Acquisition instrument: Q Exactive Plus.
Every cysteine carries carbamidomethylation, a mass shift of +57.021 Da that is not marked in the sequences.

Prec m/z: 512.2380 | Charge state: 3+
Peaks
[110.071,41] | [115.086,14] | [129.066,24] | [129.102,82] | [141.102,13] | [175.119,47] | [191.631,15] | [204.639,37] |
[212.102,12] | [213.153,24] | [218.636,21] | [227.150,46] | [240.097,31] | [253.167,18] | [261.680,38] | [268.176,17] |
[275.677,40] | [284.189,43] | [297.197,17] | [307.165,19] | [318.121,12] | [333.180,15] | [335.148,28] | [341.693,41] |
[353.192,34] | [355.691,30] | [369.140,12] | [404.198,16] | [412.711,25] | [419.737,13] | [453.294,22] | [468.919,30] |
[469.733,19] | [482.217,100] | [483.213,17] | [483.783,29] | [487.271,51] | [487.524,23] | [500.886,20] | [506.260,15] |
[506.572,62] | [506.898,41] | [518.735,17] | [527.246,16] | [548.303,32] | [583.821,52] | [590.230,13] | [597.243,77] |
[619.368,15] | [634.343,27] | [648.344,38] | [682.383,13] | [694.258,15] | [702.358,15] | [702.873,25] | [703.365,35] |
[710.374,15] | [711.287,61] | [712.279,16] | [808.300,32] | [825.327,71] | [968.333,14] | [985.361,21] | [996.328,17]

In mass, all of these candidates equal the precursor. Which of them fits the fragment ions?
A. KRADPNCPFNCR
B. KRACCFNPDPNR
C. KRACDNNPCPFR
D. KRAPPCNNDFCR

D.

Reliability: confident, 99%
Matched peaks: 175.119 (y1 +R), 335.148 (y2 +C), 482.217 (y3 +F), 597.243 (y4 +D), 711.287 (y5 +N), 825.327 (y6 +N), 985.361 (y7 +C), 590.230 (y9++ +PP), 453.294 (b4), 227.150 (b4++), 275.677 (b5++ +P), 710.374 (b6 +C), 355.691 (b6++), 412.711 (b7++ +N), 469.733 (b8++ +N), 527.246 (b9++ +D), 318.121 (y2-NH3), 694.258 (y5-NH3), 808.300 (y6-NH3), 968.333 (y7-NH3), 268.176 (b2-NH3), 218.636 (b4-NH3++), 404.198 (b7-NH3++), 518.735 (b9-NH3++), 682.383 (a6), 483.213 (y3 isotope), 712.279 (y5 isotope)